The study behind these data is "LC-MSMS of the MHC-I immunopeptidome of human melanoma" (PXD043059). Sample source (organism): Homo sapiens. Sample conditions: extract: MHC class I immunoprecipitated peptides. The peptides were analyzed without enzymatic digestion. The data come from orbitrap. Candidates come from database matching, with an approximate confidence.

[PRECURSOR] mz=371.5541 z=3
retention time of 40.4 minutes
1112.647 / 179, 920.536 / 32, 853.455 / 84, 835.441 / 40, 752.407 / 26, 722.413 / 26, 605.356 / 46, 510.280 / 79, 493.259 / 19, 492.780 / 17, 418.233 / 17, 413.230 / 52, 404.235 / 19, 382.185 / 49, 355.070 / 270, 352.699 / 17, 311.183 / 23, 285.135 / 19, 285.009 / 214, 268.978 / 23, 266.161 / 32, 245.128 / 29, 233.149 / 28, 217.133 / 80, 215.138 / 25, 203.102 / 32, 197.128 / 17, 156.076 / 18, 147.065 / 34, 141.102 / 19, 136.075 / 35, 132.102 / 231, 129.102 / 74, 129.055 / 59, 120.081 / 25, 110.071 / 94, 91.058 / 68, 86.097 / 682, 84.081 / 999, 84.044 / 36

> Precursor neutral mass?
1111.640 Da, the result of (m/z minus 1.00728) times 3.

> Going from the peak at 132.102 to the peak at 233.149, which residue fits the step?
The step is 101.047; threonine (T) has residue mass 101.048 and matches it.

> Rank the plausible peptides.
KPFHKIETL
P(correct): 99%

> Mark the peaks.
84.044 immonium E-H2O, 84.081 immonium K-NH3, 86.097 immonium L/I, 110.071 immonium H, 120.081 immonium F, 132.102 y1+, 215.138 y2-H2O+, 233.149 y2+, 311.183 b5-NH3++, 382.185 PFH internal, 413.230 FHK internal, 492.780 y8++, 493.259 b4-NH3+, 510.280 b4+, 722.413 y6-H2O+, 752.407 PFHKIE internal, 1112.647 p+

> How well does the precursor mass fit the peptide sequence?
From the calculated m/z, 371.5536, an error of +1.3 ppm follows.